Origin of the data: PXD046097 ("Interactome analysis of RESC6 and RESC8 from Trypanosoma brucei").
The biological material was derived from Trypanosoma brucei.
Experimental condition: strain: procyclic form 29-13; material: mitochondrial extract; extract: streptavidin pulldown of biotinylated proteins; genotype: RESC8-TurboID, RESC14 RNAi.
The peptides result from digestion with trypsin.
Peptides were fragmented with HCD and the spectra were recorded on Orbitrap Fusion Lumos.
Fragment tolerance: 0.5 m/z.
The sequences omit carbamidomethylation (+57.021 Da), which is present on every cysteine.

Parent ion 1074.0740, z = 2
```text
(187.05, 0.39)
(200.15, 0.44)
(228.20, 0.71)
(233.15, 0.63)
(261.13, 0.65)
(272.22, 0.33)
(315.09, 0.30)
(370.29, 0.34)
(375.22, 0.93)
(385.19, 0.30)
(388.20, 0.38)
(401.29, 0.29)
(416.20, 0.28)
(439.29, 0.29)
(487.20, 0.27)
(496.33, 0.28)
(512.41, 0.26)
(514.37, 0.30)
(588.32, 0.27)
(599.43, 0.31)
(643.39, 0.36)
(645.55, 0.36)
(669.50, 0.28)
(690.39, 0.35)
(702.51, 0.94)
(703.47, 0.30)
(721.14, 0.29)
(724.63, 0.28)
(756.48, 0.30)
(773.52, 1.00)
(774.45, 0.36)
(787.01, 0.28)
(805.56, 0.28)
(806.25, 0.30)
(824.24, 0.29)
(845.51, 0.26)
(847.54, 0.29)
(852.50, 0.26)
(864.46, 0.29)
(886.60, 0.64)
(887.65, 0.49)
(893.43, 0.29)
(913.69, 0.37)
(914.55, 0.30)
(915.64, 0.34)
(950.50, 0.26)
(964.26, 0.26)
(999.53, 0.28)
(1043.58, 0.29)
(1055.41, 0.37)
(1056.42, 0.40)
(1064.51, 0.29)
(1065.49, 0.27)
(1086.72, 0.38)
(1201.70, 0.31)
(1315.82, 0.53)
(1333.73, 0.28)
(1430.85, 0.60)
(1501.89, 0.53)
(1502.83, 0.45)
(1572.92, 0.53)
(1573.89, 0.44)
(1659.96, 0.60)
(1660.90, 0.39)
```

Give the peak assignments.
{"y3": 388.20, "y5": 588.32, "y6": 645.55, "y7": 702.51, "y8": 773.52, "y9": 886.60, "y11": 1086.72, "y12": 1201.70, "y13": 1315.82, "y14": 1430.85, "y15": 1501.89, "y16": 1572.92, "y16^2": 787.01, "y17": 1659.96, "b2": 261.13, "b3": 375.22, "y3-H2O": 370.29, "y8-NH3": 756.48, "b10-H2O": 1043.58, "a2": 233.15, "y7+i": 703.47, "y8+i": 774.45, "y16+i": 1573.89, "y17+i": 1660.90}

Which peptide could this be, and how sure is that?
- FLNLSAADNDSLLAGGSIQLK (confidence 99%)

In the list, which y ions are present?
y3, y5, y6, y7, y8, y9, y11, y12, y13, y14, y15, y16 and y17.

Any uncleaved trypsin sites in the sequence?
Zero.